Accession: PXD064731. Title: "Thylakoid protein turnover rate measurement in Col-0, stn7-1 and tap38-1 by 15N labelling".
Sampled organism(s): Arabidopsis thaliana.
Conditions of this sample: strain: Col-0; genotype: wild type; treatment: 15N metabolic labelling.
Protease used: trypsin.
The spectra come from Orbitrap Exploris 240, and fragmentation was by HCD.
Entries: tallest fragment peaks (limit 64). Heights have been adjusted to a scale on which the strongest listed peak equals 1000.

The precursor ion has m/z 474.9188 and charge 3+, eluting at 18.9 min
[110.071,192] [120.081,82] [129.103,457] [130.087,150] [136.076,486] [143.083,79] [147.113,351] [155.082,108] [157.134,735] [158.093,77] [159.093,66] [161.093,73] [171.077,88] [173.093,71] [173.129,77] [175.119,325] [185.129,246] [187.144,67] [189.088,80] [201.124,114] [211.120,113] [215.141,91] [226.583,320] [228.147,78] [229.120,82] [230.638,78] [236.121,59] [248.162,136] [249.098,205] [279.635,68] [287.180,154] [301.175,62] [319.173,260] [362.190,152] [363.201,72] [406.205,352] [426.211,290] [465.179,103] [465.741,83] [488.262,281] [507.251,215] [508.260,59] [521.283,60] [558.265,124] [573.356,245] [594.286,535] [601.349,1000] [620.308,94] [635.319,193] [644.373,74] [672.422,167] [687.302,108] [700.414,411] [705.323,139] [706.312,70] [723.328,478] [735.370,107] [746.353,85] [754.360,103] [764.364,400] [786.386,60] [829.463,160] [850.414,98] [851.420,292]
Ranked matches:
#1 ARPYLVESTSGSR - very strong
Elemental formula: C60H99N19O21 | Explained intensity: 48% | Bond coverage: 9 of 12 | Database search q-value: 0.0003 | Residues whose order the peaks leave open: A1-R2, P3-Y4, G11-S12
Peak identities:
* 175.119 = y1
* 319.173 = y3
* 406.205 = y4
* 507.251 = y5
* 594.286 = y6
* 723.328 = y7
* 228.147 = b2
* 488.262 = b4
* 601.349 = b5
* 301.175 = b5²⁺
* 700.414 = b6
* 829.463 = b7
* 158.093 = y1-NH3
* 705.323 = y7-H2O
* 211.120 = b2-NH3
* 236.121 = b4-NH3²⁺
* 573.356 = a5
* 672.422 = a6
* 161.093 = internal ST-CO
* 171.077 = internal ST-H2O
* 189.088 = internal ST
* 201.124 = internal VE-CO
* 229.120 = internal VE
* 136.076 = Y immonium